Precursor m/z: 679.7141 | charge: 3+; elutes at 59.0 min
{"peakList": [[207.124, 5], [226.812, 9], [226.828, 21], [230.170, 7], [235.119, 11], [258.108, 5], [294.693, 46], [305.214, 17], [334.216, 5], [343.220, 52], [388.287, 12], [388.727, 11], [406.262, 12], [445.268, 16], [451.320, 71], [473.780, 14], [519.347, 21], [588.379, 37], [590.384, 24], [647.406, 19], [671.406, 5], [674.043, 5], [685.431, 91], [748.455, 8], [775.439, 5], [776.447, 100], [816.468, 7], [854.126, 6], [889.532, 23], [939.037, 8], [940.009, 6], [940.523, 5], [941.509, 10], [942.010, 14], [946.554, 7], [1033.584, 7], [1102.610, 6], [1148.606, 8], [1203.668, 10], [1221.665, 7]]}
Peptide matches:
  [TMTpro]-TIAGEIGSSTMPHK[TMTpro] [secure]
Modifications: a TMTpro tag on the N-terminus and a TMTpro tag on K14; Monoisotopic mass: 2036.1222 Da; Precursor mass error: -0.8 ppm; Share of listed intensity explained: 78%; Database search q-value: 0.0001; Order taken from the database: S9-T10
Peaks accounted for:
| m/z | ion |
|---|---|
| 207.124 | int PH-CO |
| 235.119 | int PH |
| 258.108 | int AGE |
| 294.693 | y2++ |
| 305.214 | cleaved tag |
| 343.220 | y3++ |
| 406.262 | b1 |
| 451.320 | y1 |
| 519.347 | b2 |
| 588.379 | y2 |
| 590.384 | b3 |
| 647.406 | b4 |
| 674.043 | prec-NH3+++ |
| 685.431 | y3 |
| 748.455 | a5 |
| 776.447 | b5 |
| 816.468 | y4 |
| 889.532 | b6 |
| 946.554 | b7 |
| 1033.584 | b8 |
| 1102.610 | b9-H2O |
| 1148.606 | y8 |
| 1221.665 | b10 |

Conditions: For digestion, trypsin was used. Analysis was carried out on Orbitrap Fusion Lumos.